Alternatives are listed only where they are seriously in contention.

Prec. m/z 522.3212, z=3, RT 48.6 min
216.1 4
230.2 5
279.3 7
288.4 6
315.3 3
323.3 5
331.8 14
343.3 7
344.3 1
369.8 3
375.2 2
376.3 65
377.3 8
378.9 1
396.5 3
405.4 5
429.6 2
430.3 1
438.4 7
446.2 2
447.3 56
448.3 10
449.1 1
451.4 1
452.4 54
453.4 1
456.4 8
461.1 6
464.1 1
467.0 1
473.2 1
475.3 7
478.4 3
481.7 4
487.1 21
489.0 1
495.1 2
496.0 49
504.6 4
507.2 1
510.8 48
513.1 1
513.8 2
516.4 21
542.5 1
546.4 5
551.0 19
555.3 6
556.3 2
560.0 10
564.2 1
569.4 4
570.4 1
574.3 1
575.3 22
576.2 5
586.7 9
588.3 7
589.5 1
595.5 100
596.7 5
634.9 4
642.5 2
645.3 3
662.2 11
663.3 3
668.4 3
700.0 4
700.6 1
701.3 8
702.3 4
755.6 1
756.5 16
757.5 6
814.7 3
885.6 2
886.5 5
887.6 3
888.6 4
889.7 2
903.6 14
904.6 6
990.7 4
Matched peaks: a1 at 315.3, y4(2+) at 331.8, b1 at 343.3, b5-H2O(2+) at 369.8, y1 at 376.3, y1+i at 377.3, y5(2+) at 405.4, y2 at 447.3, y2+i at 448.3, b6(2+) at 452.4, b2 at 456.4, b7(2+) at 496.0, precursor-H2O(3+) at 516.4, b8-H2O(2+) at 551.0, b8(2+) at 560.0, y3 at 575.3, y3+i at 576.2, b9(2+) at 595.5, y4 at 662.2, y4+i at 663.3, b5 at 756.5, b5+i at 757.5, b6-NH3 at 886.5, b6-NH3+i at 887.6, b6 at 903.6, b6+i at 904.6
Peptide: (tmt)-LIVSNFSQAK(tmt)
P(correct): 0.99
Lower-ranked matches: none
Modifications: a TMT 6/10/11-plex tag on the N-terminus and a TMT 6/10/11-plex tag on K10 | Molecular formula: C66[13C]8H123N15[15N]2O19 | Calculated mass: 1563.9390 Da | Error: +1.8 ppm | Intensity explained: 68% | Bond coverage: 7 of 9 | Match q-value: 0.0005 | Taxon: Homo sapiens | Stretches of unproven order: V3-N5

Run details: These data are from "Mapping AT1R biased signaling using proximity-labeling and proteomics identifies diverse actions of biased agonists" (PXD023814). Sample from Homo sapiens. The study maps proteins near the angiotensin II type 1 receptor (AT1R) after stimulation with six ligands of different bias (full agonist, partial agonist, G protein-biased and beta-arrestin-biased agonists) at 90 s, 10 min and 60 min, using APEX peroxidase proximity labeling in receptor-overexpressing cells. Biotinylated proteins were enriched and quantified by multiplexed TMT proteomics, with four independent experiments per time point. Conditions of this sample: material: cells (streptavidin-enriched proximity-labeled proteins); genotype: doxycycline-inducible AT1R-APEX overexpression; extract: biotin-streptavidin enrichment; method: TMT multiplexed labeling, Orbitrap. Protease for the digest: trypsin. Fragmentation used: CID. Fragments were measured at unit resolution, so match them within 0.5 m/z.